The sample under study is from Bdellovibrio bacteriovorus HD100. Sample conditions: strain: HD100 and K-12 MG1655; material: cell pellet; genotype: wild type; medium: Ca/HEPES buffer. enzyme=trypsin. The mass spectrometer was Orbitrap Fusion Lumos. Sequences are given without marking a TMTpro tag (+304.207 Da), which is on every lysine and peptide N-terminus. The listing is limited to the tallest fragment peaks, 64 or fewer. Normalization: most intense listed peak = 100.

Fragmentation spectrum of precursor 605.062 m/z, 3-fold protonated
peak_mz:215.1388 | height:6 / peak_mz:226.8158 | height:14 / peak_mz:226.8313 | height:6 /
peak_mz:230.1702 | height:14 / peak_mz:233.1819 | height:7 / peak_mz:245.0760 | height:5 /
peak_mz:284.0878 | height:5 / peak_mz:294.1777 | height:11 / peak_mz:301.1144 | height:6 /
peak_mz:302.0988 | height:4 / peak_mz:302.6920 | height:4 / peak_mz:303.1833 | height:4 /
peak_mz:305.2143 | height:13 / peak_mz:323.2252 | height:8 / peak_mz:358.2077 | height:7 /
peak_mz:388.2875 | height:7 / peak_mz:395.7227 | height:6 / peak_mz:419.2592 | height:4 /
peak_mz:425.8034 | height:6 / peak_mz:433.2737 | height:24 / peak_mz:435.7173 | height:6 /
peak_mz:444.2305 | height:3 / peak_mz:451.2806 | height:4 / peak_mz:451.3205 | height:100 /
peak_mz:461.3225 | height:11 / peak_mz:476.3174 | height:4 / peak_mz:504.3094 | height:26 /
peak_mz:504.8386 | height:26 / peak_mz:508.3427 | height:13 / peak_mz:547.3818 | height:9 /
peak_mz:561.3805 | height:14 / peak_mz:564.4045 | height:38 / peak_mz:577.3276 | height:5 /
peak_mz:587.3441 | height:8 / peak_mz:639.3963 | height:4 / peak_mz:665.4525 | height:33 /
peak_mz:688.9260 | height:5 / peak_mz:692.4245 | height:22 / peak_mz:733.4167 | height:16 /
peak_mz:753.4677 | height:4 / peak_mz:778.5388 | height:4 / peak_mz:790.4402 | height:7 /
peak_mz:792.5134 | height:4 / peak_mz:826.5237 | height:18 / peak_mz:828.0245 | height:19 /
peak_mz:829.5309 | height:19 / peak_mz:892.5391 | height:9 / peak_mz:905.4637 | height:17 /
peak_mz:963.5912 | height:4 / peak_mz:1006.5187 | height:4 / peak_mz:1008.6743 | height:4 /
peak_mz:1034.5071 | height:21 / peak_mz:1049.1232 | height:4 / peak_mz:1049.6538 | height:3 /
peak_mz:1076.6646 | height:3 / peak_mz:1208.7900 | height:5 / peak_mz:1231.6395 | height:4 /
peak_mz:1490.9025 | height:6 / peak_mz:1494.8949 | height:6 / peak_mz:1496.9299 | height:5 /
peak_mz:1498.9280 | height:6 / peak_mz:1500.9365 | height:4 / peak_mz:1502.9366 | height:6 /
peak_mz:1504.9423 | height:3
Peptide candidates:
  KLASISPGK (very strong)
Chemical formula: C64[13C]21H148N14[15N]6O21; Monoisotopic mass: 1812.1655 Da; Matched intensity: 33%; Bonds covered: 8 of 8; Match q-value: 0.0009; Protein's organism: Bdellovibrio bacteriovorus
Interpreted peaks: 451.3205 is y1 +K; 508.3427 is y2 +G; 692.4245 is y4 +SP; 892.5391 is y6 +SI; 963.5912 is y7 +A; 1076.6646 is y8 +L; 425.8034 is b2²⁺ +KL; 461.3225 is b3²⁺ +A; 1008.6743 is b4 +S; 504.8386 is b4²⁺; 561.3805 is b5²⁺ +I; 1208.7900 is b6 +S; 305.2143 is tag ion